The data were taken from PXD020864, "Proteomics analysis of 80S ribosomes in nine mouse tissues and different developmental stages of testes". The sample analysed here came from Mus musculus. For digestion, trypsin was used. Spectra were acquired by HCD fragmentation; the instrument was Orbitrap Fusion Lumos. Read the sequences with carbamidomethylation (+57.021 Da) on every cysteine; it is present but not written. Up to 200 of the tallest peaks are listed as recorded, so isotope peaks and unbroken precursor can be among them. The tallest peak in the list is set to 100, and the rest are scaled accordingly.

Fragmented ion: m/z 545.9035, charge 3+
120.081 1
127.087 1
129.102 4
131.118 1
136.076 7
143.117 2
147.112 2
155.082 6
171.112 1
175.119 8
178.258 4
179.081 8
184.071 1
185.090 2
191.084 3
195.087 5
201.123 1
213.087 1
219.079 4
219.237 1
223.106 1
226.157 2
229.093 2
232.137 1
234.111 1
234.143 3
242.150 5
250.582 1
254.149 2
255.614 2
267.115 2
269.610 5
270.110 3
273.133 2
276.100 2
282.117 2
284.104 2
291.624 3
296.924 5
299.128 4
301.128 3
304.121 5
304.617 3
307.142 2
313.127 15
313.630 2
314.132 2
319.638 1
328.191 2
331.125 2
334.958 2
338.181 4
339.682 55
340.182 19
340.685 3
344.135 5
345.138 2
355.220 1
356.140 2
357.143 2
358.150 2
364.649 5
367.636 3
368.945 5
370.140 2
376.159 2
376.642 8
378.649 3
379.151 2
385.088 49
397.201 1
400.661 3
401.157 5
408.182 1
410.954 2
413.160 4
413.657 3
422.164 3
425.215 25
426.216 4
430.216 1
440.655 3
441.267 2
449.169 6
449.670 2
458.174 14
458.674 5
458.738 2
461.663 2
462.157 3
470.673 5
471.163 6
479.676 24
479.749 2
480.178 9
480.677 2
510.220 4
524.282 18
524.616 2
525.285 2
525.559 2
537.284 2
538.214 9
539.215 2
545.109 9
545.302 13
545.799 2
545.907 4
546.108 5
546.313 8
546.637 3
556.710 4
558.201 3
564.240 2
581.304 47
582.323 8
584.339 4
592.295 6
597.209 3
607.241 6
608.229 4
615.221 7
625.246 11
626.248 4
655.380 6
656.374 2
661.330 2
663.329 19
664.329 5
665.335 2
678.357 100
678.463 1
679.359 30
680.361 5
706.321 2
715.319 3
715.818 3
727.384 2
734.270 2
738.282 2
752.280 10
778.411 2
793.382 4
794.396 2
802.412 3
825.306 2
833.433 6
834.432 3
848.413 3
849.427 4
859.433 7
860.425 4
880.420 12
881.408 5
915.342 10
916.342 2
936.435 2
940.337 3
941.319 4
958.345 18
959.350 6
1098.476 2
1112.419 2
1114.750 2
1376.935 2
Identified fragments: 127.09 -> int. PG-CO | 136.08 -> Imm-Y | 155.08 -> int. PG | 175.12 -> y1 | 179.08 -> a1 | 185.09 -> int. DP-CO | 191.08 -> int. SM-CO | 195.09 -> int. HG | 213.09 -> int. DP | 219.08 -> int. SM | 254.15 -> int. PGV | 269.61 -> b4(2+) | 270.11 -> int. DPG | 282.12 -> int. GHS | 304.12 -> b5-H2O(2+) | 313.13 -> b5(2+) | 313.63 -> b5(2+) iso1 | 338.18 -> y2 | 339.68 -> y6(2+) | 340.18 -> y6(2+) iso1 | 340.69 -> y6(2+) iso2 | 344.14 -> b2 | 345.14 -> b2 iso1 | 356.14 -> int. HSM | 357.14 -> int. SDPG | 378.65 -> b6(2+) | 379.15 -> b6(2+) iso1 | 401.16 -> b3 | 408.18 -> y3-NH3 | 413.16 -> b7-H2O(2+) | 413.66 -> b7-H2O(2+) iso1 | 422.16 -> b7(2+) | 425.22 -> y3 | 426.22 -> y3 iso1 | 470.67 -> b8-H2O(2+) | 479.68 -> b8(2+) | 480.18 -> b8(2+) iso1 | 480.68 -> b8(2+) iso2 | 510.22 -> a4 | 524.28 -> y4 | 525.29 -> y4 iso1 | 538.21 -> b4 | 539.22 -> b4 iso1 | 545.91 -> precursor(3+) | 556.71 -> b10(2+) | 581.30 -> y5 | 607.24 -> b5-H2O | 625.25 -> b5 | 626.25 -> b5 iso1 | 661.33 -> y6-NH3 | 678.36 -> y6 | 679.36 -> y6 iso1 | 680.36 -> y6 iso2 | 715.32 -> y13(2+) | 715.82 -> y13(2+) iso1 | 738.28 -> b6-H2O | 793.38 -> y7 | 825.31 -> b7-H2O | 880.42 -> y8 | 940.34 -> b8-H2O | 958.35 -> b8 | 959.35 -> b8 iso1 | 1098.48 -> y10 | 1112.42 -> b10
Match: [Carbamyl]-YHGHSMSDPGVSYR
Confidence in the match: probable, 90%
Monoisotopic mass: 1634.6896 Da
Precursor error: -0.6 ppm
Explained intensity: 59%
Cleavages seen: 13 of 13
Protein: Pyruvate dehydrogenase E1 component subunit alpha, somatic form, mitochondrial (Pdha1, P35486)
Measured neutral mass: 1634.689 Da